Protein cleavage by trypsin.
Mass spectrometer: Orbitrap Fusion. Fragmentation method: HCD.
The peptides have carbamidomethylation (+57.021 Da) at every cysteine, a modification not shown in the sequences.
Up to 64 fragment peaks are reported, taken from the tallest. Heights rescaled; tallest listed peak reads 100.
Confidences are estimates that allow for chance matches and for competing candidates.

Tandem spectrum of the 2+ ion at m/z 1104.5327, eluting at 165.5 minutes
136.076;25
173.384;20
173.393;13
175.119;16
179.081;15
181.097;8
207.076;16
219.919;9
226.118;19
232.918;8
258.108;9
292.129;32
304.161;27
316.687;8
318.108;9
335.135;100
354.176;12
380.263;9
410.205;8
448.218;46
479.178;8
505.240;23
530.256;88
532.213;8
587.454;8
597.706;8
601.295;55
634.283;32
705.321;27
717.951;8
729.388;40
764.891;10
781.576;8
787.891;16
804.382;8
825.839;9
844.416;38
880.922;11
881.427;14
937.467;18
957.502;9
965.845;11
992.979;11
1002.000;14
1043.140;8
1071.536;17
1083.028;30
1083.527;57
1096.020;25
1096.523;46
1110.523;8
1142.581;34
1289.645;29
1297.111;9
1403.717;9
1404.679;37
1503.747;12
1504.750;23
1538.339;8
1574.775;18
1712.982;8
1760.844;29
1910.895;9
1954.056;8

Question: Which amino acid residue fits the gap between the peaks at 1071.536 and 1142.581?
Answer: Gap: 71.045 | Match: alanine (A) | Residue mass: 71.037

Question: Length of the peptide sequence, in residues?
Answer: The peptide is 19 residues long.

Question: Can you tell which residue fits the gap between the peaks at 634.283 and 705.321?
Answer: A residue mass of 71.037, that of alanine (A), matches the observed gap of 71.038.

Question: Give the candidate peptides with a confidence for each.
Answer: (+43.01)-YQLGEAVDFANIDKAPEER
Estimated confidence: 90%
Alternative assignments: none in contention

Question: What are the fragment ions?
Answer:
136.076 immonium Y
175.119 y1
179.081 a1
207.076 b1
258.108 int GEA
304.161 y2
318.108 b2-NH3
335.135 b2
448.218 b3
505.240 b4
530.256 y4
601.295 y5
634.283 b5
705.321 b6
729.388 y6
787.891 y14^2+
804.382 b7
844.416 y7
880.922 y16^2+
881.427 y16^2+ isotope
937.467 y17^2+
957.502 y8
992.979 y18-NH3^2+
1071.536 y9
1096.020 p-NH3^2+
1096.523 p-NH3^2+ isotope
1142.581 y10
1289.645 y11
1404.679 y12
1503.747 y13
1574.775 y14
1760.844 y16

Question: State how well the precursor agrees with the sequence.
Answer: m/z calculated: 1104.5320. Resulting error: +0.6 ppm.

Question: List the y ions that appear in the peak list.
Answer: y1, y2, y4, y5, y6, y7, y8, y9, y10, y11, y12, y13, y14, y16 and y17.

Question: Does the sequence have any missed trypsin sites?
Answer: Cleavage did not occur after K14; the total is 1.